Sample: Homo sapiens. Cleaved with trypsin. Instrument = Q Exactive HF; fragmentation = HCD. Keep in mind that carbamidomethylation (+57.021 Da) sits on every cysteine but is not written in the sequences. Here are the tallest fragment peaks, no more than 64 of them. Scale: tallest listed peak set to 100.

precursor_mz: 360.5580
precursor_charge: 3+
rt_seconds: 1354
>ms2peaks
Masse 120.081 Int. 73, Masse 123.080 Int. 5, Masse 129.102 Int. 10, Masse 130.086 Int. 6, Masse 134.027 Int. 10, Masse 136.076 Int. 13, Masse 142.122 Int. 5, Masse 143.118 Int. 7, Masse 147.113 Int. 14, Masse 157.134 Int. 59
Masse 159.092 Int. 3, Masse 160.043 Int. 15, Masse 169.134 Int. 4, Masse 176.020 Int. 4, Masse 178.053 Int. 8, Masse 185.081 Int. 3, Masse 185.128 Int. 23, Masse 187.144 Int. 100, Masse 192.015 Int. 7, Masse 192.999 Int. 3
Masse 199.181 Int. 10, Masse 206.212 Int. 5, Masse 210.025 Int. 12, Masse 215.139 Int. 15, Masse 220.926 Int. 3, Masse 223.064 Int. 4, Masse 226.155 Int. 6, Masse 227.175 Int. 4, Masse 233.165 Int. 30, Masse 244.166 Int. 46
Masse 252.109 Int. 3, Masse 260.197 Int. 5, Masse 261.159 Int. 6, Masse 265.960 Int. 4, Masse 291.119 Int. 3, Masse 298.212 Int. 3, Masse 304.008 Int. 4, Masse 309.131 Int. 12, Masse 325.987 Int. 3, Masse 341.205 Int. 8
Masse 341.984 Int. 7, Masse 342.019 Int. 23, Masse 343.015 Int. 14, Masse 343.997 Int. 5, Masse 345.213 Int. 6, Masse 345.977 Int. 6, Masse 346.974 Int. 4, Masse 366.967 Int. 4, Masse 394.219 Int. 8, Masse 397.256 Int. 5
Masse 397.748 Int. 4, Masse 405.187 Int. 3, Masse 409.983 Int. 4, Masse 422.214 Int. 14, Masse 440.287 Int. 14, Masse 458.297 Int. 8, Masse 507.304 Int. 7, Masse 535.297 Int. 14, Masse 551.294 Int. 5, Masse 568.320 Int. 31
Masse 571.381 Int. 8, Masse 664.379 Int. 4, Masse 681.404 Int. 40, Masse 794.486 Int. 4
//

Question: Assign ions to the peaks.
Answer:
| m/z | ion |
|---|---|
| 147.113 | y1 |
| 260.197 | y2 |
| 397.256 | y3 |
| 568.320 | y5 |
| 681.404 | y6 |
| 341.205 | y6++ |
| 794.486 | y7 |
| 397.748 | y7++ |
| 215.139 | b2 |
| 129.102 | y1-H2O |
| 130.086 | y1-NH3 |
| 551.294 | y5-NH3 |
| 664.379 | y6-NH3 |
| 187.144 | a2 |
| 298.212 | internal LAL |
| 309.131 | internal GNH |
| 422.214 | internal LGNH |

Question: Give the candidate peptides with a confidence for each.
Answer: TLALLGNHLK (prob. 0.99)